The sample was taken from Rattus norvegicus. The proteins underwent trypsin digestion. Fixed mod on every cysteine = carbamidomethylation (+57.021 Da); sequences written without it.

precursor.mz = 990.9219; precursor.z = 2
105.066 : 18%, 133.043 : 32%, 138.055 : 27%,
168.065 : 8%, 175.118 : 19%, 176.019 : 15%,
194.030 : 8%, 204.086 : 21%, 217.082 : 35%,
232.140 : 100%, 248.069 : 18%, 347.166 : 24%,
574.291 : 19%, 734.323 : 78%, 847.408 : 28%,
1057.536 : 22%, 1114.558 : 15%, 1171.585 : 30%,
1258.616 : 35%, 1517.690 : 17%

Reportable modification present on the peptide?
None.

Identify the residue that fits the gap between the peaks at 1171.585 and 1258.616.
Observed 87.031, residue mass 87.032, matched to serine (S).

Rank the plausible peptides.
* TDSCSGDSGGPLICNIDGR (near certain)

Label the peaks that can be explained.
232.140 = y2; 734.323 = y6; 217.082 = b2; 1258.616 = y12; 133.043 = imm(C(cam)); 1171.585 = y11; 847.408 = y7; 347.166 = y3; 1057.536 = y9; 574.291 = y5; 175.118 = y1; 248.069 = int SC; 1517.690 = y15; 1114.558 = y10

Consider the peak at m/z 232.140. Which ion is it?
What appears at m/z 232.140 is y2, namely the last 2 residues (GR), charge 1+.

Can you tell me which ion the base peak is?
The peak at m/z 232.140 is y2: the last 2 residues (GR), charge 1+.

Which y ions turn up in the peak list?
y1, y2, y3, y5, y6, y7, y9, y10, y11, y12 and y15.